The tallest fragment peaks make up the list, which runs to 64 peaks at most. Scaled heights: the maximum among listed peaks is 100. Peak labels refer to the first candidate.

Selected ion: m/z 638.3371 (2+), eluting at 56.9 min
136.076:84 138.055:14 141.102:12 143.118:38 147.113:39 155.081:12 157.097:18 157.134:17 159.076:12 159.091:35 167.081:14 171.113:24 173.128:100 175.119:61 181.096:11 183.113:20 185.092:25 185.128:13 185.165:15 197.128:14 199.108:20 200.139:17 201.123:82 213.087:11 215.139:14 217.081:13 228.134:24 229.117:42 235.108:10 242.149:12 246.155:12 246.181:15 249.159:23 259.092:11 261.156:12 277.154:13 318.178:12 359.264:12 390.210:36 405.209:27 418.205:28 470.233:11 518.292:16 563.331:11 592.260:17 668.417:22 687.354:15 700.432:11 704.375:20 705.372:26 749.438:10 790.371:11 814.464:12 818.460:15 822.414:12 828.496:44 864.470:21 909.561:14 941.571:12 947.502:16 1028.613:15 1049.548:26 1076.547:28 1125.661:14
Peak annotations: y1 +K (147.113), y2 +N (261.156), y3 +G (318.178), y4 +S (405.209), y5 +L (518.292), y6 +W (704.375), b2 +SL (201.123), b2-H2O (183.113), a2 (173.128), imm. W (159.091)
Interpretation: SLEELWLSGNK (good)
Calculated mass: 1274.6507 Da
Backbone bonds with an ion: 7 of 10
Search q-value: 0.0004
Taxon: Phaeodactylum tricornutum
Neutral mass: 1274.660 Da
Order taken from the database: S1-L2, E3-L5

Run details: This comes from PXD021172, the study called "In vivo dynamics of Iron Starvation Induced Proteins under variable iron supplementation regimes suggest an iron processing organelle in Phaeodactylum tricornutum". Biological source: Phaeodactylum tricornutum. Digest: trypsin. The instrument in this experiment was Q Exactive Plus.